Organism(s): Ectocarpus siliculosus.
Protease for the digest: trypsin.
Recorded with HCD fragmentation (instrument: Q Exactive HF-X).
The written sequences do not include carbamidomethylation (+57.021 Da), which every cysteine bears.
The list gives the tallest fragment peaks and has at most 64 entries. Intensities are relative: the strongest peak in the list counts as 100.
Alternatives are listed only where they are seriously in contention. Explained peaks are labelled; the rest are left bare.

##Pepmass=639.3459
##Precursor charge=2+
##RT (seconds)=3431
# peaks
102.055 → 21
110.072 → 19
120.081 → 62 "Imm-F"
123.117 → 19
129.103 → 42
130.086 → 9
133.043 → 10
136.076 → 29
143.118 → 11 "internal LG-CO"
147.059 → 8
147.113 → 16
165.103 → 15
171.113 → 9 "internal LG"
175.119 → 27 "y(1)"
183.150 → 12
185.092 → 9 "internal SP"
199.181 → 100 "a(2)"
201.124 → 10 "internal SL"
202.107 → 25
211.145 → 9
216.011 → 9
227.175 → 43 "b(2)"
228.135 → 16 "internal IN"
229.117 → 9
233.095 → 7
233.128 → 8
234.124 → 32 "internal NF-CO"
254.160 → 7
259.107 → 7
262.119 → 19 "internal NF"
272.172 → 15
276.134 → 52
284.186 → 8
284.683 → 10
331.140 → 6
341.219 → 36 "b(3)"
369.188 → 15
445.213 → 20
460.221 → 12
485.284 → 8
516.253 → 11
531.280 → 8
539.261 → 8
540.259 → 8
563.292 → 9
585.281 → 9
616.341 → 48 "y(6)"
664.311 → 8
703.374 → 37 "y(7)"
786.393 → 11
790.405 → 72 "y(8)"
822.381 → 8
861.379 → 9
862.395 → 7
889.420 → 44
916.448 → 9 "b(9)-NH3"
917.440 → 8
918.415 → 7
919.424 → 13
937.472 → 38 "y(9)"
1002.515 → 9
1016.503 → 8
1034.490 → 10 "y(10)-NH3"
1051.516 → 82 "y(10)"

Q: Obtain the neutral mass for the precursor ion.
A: 1276.677 Da, calculated as (m/z − 1.00728) × 2.

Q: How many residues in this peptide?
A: Residue count: 12.

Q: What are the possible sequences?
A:
- IINFSSPSSLGR (confidence 0.99)

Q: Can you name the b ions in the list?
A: b2 and b3.

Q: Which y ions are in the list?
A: y1, y6, y7, y8, y9 and y10.

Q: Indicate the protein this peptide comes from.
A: DUF4139 domain-containing protein (Esi_0069_0070, D8LRN7), residues 45 to 56 (not unique: other genes encoding it, 1).

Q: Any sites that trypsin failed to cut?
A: Zero.